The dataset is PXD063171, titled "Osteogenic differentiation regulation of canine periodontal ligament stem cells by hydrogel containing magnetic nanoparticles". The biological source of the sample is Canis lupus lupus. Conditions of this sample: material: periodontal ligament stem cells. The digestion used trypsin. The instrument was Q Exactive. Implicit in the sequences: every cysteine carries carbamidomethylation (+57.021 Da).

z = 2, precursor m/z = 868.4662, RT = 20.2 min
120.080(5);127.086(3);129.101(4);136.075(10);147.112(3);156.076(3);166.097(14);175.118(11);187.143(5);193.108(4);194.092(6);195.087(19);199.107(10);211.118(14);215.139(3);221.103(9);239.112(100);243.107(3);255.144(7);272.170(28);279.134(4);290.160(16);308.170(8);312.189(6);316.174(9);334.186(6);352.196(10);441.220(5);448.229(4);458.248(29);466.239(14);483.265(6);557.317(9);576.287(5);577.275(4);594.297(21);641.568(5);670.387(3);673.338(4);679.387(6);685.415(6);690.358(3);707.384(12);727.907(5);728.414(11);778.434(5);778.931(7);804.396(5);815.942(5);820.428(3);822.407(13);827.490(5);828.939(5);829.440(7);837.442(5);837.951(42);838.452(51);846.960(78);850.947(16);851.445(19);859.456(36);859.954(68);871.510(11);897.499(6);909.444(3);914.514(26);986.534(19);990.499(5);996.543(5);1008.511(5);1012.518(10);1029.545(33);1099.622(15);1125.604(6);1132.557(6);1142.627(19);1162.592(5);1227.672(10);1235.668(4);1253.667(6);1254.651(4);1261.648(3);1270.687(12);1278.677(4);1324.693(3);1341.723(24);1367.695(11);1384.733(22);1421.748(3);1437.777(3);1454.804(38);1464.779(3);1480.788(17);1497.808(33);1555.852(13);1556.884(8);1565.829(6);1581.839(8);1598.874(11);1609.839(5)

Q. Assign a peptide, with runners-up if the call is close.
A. HTLNQIDSVK[+43.0058]VWPR
Estimated probability: 90%
Other possibilities: none close

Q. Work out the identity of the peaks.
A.
y1 175.118
internal-TL-28 187.143
a2 211.118
internal-TL 215.139
b2-18 221.103
b2 239.112
internal-NQ 243.107
y2-17 255.144
y2 272.170
b3-18 334.186
b3 352.196
y3-17 441.220
b4-18 448.229
y3 458.248
b4 466.239
y4 557.317
b5-18 576.287
b5-17 577.275
b5 594.297
a6 679.387
b6-17 690.358
b6 707.384
y5 728.414
b7-18 804.396
b7 822.407
y6 827.490
prec-18^2 859.456
prec-17^2 859.954
y7-17 897.499
b8 909.444
y7 914.514
b9-18 990.499
b9 1008.511
y8-17 1012.518
y8 1029.545
y9-17 1125.604
y9 1142.627
b10-17 1162.592
y10-17 1253.667
b11-17 1261.648
y10 1270.687
b11 1278.677
y11-17 1367.695
y11 1384.733
y12-17 1480.788
y12 1497.808
y13-17 1581.839
y13 1598.874

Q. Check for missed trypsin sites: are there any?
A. None.

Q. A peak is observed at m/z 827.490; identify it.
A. Identity of m/z 827.490: y6 - the last 6 residues (VKVWPR), charge 1+.